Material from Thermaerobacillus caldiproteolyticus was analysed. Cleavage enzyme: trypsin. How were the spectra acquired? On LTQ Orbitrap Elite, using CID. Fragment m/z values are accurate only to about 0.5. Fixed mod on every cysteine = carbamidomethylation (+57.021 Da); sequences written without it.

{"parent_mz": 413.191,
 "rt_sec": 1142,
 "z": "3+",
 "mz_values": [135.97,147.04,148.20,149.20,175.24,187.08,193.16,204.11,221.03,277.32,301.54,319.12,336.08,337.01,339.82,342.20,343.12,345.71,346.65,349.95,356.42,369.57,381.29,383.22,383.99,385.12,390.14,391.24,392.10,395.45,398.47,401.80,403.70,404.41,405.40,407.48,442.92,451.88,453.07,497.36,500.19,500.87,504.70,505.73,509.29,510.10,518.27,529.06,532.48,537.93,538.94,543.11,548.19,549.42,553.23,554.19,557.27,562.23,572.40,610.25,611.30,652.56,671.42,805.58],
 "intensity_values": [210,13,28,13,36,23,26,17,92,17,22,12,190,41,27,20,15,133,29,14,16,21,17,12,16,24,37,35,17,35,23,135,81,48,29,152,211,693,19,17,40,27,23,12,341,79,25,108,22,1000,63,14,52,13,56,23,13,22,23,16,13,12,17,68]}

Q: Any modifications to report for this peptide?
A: No reportable modification.

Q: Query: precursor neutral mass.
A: Evaluating 3 × (m/z − 1.00728) gives 1236.551 Da.

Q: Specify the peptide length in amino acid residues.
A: A total of 10 residues.

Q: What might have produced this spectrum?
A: YGDPDHYSKR
Estimated confidence: confident, 99%

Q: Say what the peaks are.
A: 537.93 y9(2+), 451.88 y7(2+), 509.29 y8(2+), 442.92 y7-H2O(2+), 135.97 imm(Y), 336.08 b3, 407.48 parent-H2O(3+), 345.71 y5(2+), 529.06 y9-H2O(2+) or y9-NH3(2+), 221.03 b2, 553.23 y4, 548.19 b5, 390.14 y3, 554.19 y4 isotope

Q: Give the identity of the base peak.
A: m/z 537.93 corresponds to y9(2+), i.e. the last 9 residues (GDPDHYSKR), charge 2+.